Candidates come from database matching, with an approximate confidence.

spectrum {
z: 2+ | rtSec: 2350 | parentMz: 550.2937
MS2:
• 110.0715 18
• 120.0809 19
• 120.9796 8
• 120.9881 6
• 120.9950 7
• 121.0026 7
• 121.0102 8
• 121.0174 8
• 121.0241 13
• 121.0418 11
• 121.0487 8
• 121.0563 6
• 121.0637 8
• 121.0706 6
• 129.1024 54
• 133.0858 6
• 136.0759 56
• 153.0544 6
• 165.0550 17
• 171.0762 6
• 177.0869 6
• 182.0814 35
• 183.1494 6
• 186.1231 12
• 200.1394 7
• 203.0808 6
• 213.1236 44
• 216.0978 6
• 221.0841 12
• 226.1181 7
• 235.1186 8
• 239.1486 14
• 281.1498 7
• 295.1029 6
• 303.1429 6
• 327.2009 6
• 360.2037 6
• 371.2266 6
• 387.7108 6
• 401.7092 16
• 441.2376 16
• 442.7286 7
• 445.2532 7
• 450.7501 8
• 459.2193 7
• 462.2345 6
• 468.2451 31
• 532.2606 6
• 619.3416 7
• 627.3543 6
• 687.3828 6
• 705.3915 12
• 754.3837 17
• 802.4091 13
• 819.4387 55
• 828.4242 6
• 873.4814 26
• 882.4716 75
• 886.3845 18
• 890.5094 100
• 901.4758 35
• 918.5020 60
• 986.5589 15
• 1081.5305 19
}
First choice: KAKEFTNVY (prob. 0.99)
Modifications: none; Monoisotopic mass: 1098.5710 Da; Matched intensity: 41%; Bonds covered: 4 of 8; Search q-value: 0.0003; Neutral mass: 1098.573 Da; Order not fixed by the main ion series: K1-A2, K3-T6
Fragment matches: 182.0814: y1; 281.1498: y2; 200.1394: b2; 705.3915: b6; 819.4387: b7; 918.5020: b8; 687.3828: b6-H2O; 802.4091: b7-NH3; 401.7092: b7-NH3^2; 901.4758: b8-NH3; 450.7501: b8-H2O^2; 890.5094: a8; 462.2345: int FTNV; 120.0809: imm. F; 136.0759: imm. Y

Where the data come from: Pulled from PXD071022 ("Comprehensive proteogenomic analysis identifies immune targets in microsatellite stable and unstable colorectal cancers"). This one is from Homo sapiens. The sample: material: primary tumor tissue (colon); clinical group: colorectal adenocarcinoma; extract: HLA class I peptides (W6/32 immunoprecipitation). The analysis was done without digesting the sample with a protease. Data were collected on Orbitrap Ascend.